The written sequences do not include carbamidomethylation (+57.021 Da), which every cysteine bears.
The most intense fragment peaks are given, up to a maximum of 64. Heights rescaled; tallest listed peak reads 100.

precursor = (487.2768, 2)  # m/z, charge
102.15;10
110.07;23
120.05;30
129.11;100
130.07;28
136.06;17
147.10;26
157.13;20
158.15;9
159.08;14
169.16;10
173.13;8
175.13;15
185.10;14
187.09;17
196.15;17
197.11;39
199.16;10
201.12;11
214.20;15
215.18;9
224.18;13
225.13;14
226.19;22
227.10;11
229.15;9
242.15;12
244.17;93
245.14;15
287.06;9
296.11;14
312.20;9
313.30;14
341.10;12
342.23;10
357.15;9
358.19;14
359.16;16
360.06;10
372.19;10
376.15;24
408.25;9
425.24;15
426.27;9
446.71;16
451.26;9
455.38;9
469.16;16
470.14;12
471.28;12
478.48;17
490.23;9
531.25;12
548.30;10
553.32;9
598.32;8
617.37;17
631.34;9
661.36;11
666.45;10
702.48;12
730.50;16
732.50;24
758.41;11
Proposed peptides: {"QNVLFQPK": "leaning, 75%", "KDLEKGQR": "doubtful, 10%"}
Measured neutral mass: 972.539 Da
Fragment ions, taking the likeliest candidate: 129.11 y1-H2O; 244.17 y2; 120.05 immonium F; 147.10 y1; 226.19 y2-H2O or b2-NH3; 478.48 precursor-H2O 2+; 730.50 b6; 225.13 b2-H2O; 372.19 y3; 455.38 b4

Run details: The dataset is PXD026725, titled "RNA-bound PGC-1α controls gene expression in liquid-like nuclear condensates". The sample was sourced from Mus musculus. Proteins were digested with trypsin. Expect fragment mass errors of up to 0.5 m/z.